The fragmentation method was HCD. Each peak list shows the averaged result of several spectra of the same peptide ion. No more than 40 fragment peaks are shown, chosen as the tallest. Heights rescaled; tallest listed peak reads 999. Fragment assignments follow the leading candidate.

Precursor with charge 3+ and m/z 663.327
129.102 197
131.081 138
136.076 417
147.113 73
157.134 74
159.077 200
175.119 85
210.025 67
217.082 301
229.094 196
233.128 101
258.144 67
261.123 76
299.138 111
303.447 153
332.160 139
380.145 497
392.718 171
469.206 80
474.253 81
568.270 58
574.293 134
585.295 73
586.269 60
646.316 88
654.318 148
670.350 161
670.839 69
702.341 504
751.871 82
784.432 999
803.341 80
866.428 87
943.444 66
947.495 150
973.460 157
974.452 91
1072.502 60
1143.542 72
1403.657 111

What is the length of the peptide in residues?
The peptide is 19 residues long.

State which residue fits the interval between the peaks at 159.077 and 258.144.
They sit 99.067 apart, and that matches valine (V) (residue mass 99.068).

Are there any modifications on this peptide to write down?
Yes, oxidation on M16.

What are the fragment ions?
y_1	147.113
y_7	803.341
y_9	973.460
y_11	1143.542
y_13	1403.657
y_13^2	702.341
y_14^2	751.871
b_2	159.077
b_3	258.144
b_6	585.295
b_11	1072.502
y_1-18	129.102
b_5-17	469.206
b_6-17	568.270
a_2	131.081
PYA internal	332.160
Imm-Y	136.076
y_9 iso1	974.452

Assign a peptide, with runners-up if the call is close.
1) SAVNNVPYAVGINNHM[Oxidation]GSK | confident

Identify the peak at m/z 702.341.
Peak m/z 702.341 -> y_13^2: the last 13 residues (PYAVGINNHMGSK), charge 2+.